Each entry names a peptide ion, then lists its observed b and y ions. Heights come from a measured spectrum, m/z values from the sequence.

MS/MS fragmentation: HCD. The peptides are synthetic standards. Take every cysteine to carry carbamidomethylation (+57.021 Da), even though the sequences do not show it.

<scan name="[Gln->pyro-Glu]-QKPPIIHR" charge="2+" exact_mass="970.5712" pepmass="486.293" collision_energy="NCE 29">
<masses>797.467 732.452 660.408 635.399 547.324 538.346 425.262 366.729 337.187 318.203 312.178 240.134 175.119</masses>
<heights>1.0 15.0 2.0 18.0 3.0 3.0 7.0 100.0 7.0 9.0 5.0 12.0 5.0</heights>
<ann>"b7" "y6" "b6" "y5" "b5" "y4" "y3" "y6^2" "b3" "y5^2" "y2" "b2" "y1"</ann>
</scan>

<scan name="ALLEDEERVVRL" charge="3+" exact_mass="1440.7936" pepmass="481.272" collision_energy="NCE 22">
<masses>685.886 629.344 572.801 508.280 450.767 298.213 185.128</masses>
<heights>4.0 100.0 28.0 6.0 1.0 2.0 15.0</heights>
<ann>"y11^2" "y10^2" "y9^2" "y8^2" "y7^2" "b3" "b2"</ann>
</scan>

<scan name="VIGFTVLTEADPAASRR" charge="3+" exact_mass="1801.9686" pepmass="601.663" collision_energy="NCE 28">
<masses>852.457 795.915 767.405 693.870 657.379 643.347 593.812 537.270 518.297 486.746 422.225 329.193 270.181 213.160 175.119</masses>
<heights>8.0 100.0 6.0 18.0 18.0 8.0 9.0 5.0 1.0 1.0 1.0 9.0 5.0 11.0 1.0</heights>
<ann>"y16^2" "y15^2" "y14^2" "y13^2" "y6" "y12^2" "y11^2" "y10^2" "b5" "y9^2" "y8^2" "y6^2" "b3" "b2" "y1"</ann>
</scan>

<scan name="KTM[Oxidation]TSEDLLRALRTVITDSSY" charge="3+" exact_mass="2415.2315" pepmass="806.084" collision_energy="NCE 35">
<masses>1144.576 1118.086 1094.052 1074.570 1031.054 1020.534 970.010 926.494 861.973 809.335 804.459 688.366 596.306 572.220 377.185 356.145 269.113 230.150 182.081</masses>
<heights>57.2 16.7 40.5 4.8 11.9 47.6 35.7 16.7 21.4 16.7 100.0 23.8 7.1 4.8 7.1 7.1 54.8 16.7 97.6</heights>
<ann>"y20^2" "b20^2" "y19^2" "b19^2" "b18^2" "y18^2" "y17^2" "y16^2" "y15^2" "b7" "y14^2" "b12^2" "b10^2" "y5" "b3" "y3" "y2" "b2" "y1"</ann>
</scan>